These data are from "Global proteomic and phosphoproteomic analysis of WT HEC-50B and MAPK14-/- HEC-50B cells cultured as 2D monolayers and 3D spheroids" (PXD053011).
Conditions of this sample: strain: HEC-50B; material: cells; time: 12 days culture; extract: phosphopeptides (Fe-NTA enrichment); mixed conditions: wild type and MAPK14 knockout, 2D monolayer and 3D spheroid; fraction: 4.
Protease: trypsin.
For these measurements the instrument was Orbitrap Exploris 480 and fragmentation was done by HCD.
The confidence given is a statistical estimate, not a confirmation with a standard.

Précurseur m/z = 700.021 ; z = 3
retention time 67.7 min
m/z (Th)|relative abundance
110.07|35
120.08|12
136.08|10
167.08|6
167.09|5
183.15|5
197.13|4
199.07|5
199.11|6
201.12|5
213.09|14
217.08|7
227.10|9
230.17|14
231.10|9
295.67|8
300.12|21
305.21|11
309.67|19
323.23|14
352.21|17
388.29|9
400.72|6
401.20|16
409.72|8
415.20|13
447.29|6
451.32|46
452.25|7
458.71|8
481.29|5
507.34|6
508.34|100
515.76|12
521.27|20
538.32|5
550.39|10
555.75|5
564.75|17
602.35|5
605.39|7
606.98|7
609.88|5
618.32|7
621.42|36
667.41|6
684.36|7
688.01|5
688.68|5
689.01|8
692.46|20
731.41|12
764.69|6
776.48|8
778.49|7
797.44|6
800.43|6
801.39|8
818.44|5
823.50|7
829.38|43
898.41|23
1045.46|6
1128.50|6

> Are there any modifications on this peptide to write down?
Yes, record a TMTpro tag on the N-terminus, oxidation on M1, phosphorylation on S2 and a TMTpro tag on K13.

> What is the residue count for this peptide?
Number of residues: 13.

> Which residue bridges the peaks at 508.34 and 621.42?
Peak-to-peak difference 113.08; matches leucine or isoleucine (L/I), residue mass 113.08.

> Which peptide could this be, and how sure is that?
[TMTpro]-M[Oxidation]S[Phospho]PLSETEMALGK[TMTpro]
Confidence in the match: 99%

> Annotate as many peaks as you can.
* 199.07 = int SE-H2O
* 201.12 = int LS
* 213.09 = int ET-H2O
* 217.08 = int SE
* 231.10 = int ET
* 305.21 = cleaved tag
* 451.32 = y(1)
* 452.25 = b(1)
* 508.34 = y(2)
* 521.27 = b(2)-H3PO4
* 618.32 = b(3)-H3PO4
* 621.42 = y(3)
* 692.46 = y(4)
* 731.41 = b(4)-H3PO4
* 801.39 = a(4)
* 818.44 = b(5)-H3PO4
* 823.50 = y(5)
* 829.38 = b(4)
* 898.41 = b(5)-H2O
* 1045.46 = b(6)
* 1128.50 = b(7)-H2O

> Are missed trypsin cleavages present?
No, none.

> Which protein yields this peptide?
Microtubule-associated protein 4 (MAP4, P27816), residues 506 to 518.

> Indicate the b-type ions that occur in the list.
b1, b4 and b6.